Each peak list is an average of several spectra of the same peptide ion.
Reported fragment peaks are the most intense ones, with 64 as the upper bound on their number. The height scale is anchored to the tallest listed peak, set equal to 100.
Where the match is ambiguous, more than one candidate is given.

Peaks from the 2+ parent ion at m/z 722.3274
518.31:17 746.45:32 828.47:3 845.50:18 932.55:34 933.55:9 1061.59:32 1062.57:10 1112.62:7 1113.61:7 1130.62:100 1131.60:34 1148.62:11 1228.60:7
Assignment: S[Phospho]KSESVDINTQR
Estimated probability: 55%
Next best: SKS[Phospho]ESVDINTQR (40%)
Annotated peaks for the first candidate: {"518.31": "y4", "746.45": "y6", "845.50": "y7", "932.55": "y8", "933.55": "y8 iso1", "1061.59": "y9", "1062.57": "y9 iso1", "1130.62": "y10-H2O", "1131.60": "y10-H2O iso1", "1148.62": "y10"}

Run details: The sample derives from Zea mays. Peptide fragmentation: HCD. Expect fragment mass errors of up to 0.5 m/z.